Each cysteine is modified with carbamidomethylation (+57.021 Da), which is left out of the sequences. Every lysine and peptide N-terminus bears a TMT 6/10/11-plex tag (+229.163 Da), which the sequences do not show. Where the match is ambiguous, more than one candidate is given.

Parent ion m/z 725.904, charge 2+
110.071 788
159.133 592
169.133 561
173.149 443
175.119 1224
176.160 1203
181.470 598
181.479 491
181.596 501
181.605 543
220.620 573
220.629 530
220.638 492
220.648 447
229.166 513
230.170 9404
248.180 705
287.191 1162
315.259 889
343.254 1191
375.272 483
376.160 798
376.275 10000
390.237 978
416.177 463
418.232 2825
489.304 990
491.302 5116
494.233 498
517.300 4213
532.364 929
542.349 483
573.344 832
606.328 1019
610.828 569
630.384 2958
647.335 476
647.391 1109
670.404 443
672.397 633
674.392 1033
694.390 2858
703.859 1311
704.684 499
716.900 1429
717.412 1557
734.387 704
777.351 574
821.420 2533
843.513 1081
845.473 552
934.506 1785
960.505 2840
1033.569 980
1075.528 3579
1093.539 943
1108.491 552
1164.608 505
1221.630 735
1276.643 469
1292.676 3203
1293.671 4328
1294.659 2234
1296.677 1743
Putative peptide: GMVLSQDDK
Chance of being right: 0.99
Other contenders: none found
Modified residues: only the fixed ones | Molecular formula: C56[13C]8H109N13[15N]2O20S | Calculated mass: 1449.7903 Da | Backbone bonds with an ion: 8 of 8 | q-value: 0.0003 | From protein: Tetratricopeptide repeat protein (DQK91_17545, A0A6P1ZC57) | Organism: Oceanidesulfovibrio marinus | Residues the ladder does not order: none
Interpreted peaks: y1+ 376.275, y2+ 491.302, y3+ 606.328, y4+ 734.387, y5+ 821.420, y6+ 934.506, y7+ 1033.569, y8+ 1164.608, b1+ 287.191, b2+ 418.232, b3+ 517.300, b4+ 630.384, b5+ 717.412, b6+ 845.473, b7+ 960.505, b8+ 1075.528, a2+ 390.237, a3+ 489.304, precursor-H2O++ 716.900, whole tag 230.170

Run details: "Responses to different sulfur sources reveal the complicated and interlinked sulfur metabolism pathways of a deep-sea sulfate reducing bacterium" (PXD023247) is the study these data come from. Sample from Oceanidesulfovibrio marinus. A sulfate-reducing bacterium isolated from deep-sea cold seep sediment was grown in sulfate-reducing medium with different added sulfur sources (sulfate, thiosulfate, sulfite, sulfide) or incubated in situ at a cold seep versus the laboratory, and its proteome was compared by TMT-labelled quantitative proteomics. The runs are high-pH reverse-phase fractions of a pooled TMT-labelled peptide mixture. Sample conditions: run type: fraction series; strain: CS1; material: cells. Peptides were generated by digestion with trypsin. Setup: Q Exactive Plus, HCD.